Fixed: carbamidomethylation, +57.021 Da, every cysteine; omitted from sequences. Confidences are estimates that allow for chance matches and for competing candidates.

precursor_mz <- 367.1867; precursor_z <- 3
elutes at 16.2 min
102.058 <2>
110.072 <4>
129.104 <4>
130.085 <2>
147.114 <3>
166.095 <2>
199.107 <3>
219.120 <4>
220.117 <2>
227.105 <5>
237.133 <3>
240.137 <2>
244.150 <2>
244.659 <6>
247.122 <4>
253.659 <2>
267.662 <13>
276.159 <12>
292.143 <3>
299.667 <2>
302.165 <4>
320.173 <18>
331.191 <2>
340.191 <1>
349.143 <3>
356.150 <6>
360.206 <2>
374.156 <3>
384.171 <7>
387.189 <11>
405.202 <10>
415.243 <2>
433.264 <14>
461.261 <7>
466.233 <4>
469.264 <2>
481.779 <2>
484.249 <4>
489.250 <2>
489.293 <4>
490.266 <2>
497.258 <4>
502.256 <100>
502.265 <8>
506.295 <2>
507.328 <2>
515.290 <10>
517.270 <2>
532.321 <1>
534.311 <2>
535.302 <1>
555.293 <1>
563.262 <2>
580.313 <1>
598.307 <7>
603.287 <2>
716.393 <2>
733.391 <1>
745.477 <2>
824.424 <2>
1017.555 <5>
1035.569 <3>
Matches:
#1 M[Oxidation]VHLTPEEK: confident, 99%
Mods: oxidation on M1
Error: +0.3 ppm
Explained intensity: 60%
Backbone bonds with an ion: 6 of 8
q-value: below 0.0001
Neutral mass: 1098.538 Da
Fragment matches: imm. H (110.072), y1-H2O (129.104), y1-NH3 (130.085), y1 (147.114), internal-TP (199.107), a2 (219.120), internal-PE (227.105), y2 (276.159), b3-CH4SO (320.173), internal-PEE (356.150), b3 (384.171), y3-H2O (387.189), y3 (405.202), a4 (469.264), y4-H2O (484.249), b4 (497.258), y4 (502.256), b5-CH4SO (534.311), b5 (598.307), y6 (716.393)

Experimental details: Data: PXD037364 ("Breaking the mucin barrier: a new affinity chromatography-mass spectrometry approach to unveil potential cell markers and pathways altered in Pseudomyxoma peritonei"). Organisms in this study: Homo sapiens and Trypanosoma cruzi cruzi. Proteolysis was carried out with trypsin. Which instrument? TripleTOF 6600.